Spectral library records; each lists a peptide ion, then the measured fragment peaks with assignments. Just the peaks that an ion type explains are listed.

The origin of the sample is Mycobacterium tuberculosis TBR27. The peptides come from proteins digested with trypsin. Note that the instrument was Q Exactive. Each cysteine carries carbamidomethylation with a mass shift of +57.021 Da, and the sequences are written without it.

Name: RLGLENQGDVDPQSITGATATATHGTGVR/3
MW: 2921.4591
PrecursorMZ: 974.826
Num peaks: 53
175.12 9 y1
201.12 8 internal SI
226.12 23 internal PQ
230.11 5 internal TGA
295.14 32 internal PQS-H2O
313.15 17 internal PQS
341.15 3 internal DPQ
440.30 4 b4
450.24 2 y9^2
489.28 12 y5
492.25 4 b9^2
527.28 4 y11-H2O^2
536.28 4 y11^2
569.34 9 b5
590.78 2 b11-NH3^2
599.29 3 b11^2
600.31 5 y13^2
626.34 13 y6
647.82 2 b12^2
648.32 3 b12^2 iso1
650.84 7 y14^2
683.38 6 b6
711.86 6 b13^2
727.39 20 y7
746.36 13 b14-H2O^2
755.37 10 b14^2
798.42 18 y8
803.41 5 b15-NH3^2
811.44 8 b7
854.44 4 y18-H2O^2
854.94 6 y18-NH3^2
862.44 5 b16^2
863.45 16 y18^2
899.47 28 y9
969.15 8 precursor-NH3^3
970.51 26 y10
983.49 22 b9
1071.55 29 y11
1082.56 20 b10
1142.59 13 y12
1179.58 6 b11-H2O
1180.57 6 b11-NH3
1197.59 100 b11
1282.65 5 y14-H2O
1300.66 46 y14
1413.75 5 y15
1414.74 6 y15 iso1
1422.70 6 b13
1423.71 7 b13 iso1
1491.72 5 b14-H2O
1500.78 7 y16
1501.79 8 y16 iso1
1622.82 2 b15
Conf.: 99%

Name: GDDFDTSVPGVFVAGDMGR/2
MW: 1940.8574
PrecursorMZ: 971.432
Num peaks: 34
120.08 9 immonium F
171.08 1 internal TS-H2O
175.12 3 y1
189.09 1 internal TS
217.08 4 internal DT
235.11 5 internal DF-CO
254.15 2 internal VPG
263.10 5 internal DF
288.08 7 b3
346.14 2 internal FDT-H2O
363.18 17 y3
364.15 1 internal FDT
378.13 5 internal DDF
401.22 1 internal PGVF
407.16 3 a4
435.15 1 b4
532.17 2 b5-H2O
535.23 4 y5
550.18 3 b5
553.28 1 y11^2
606.27 5 y6
651.23 1 b6
705.33 3 y7
720.25 3 b7-H2O
738.26 1 b7
819.32 3 b8-H2O
852.40 10 y8
951.47 2 y9
1008.49 3 y10
1088.52 2 y11-NH3
1105.55 100 y11
1204.63 5 y12
1291.65 5 y13
1392.69 4 y14
Conf.: 99%

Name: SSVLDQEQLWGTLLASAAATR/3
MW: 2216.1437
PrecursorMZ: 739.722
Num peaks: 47
158.09 4 y1-NH3
159.08 5 internal GT
159.09 62 immonium W
175.07 8 b2
175.12 22 y1
185.13 3 internal LA
199.18 9 internal LL-CO
212.10 3 internal ASA-H2O
227.18 4 internal LL
230.11 3 internal ASA
240.10 3 internal QE-H2O
244.09 5 internal DQ
256.13 47 b3-H2O
258.11 9 internal QE
259.14 8 y2-NH3
274.14 26 b3
276.17 9 y2
300.17 3 internal LW
301.15 3 internal ASAA
327.15 11 internal WGT-H2O
345.15 6 internal WGT
347.20 16 y3
357.18 3 internal LDQ
373.14 4 internal DQE
386.17 3 internal QEQ
387.22 9 b4
418.24 30 y4
486.22 4 internal LDQE
489.28 30 y5
501.19 6 internal DQEQ
576.31 72 y6
629.34 8 y7-H2O
647.35 100 y7
760.43 68 y8
873.51 9 y9
887.41 4 b8
888.42 3 b8 iso1
974.57 4 y10
982.48 3 b9-H2O
983.48 6 b9-NH3
1000.49 13 b9
1013.57 8 y11-H2O
1031.58 18 y11
1199.66 3 y12-H2O
1217.66 7 y12
1326.63 3 b12-H2O
1327.63 3 b12-H2O iso1
Conf.: 99%

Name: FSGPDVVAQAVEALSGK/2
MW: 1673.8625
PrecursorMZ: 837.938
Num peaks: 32
120.08 25 immonium F
129.10 5 y1-H2O
147.11 7 y1
155.08 7 internal GP
171.11 5 internal VA
200.10 5 internal AQ
201.12 5 internal LS
204.13 12 y2
207.11 7 a2
213.09 40 internal PD
217.10 5 b2-H2O
235.11 7 b2
270.11 44 internal GPD
274.12 6 b3-H2O
291.17 42 y3
312.15 19 internal PDV
357.14 21 internal SGPD
369.18 21 internal GPDV
404.25 9 y4
411.23 7 internal PDVV
428.21 9 internal QAVE
475.29 24 y5
486.20 26 b5-H2O
585.27 9 b6-H2O
604.33 30 y6
703.40 28 y7
774.43 34 y8
902.49 23 y9
973.53 100 y10
1072.60 82 y11
1171.67 8 y12
1172.67 9 y12 iso1
Conf.: 99%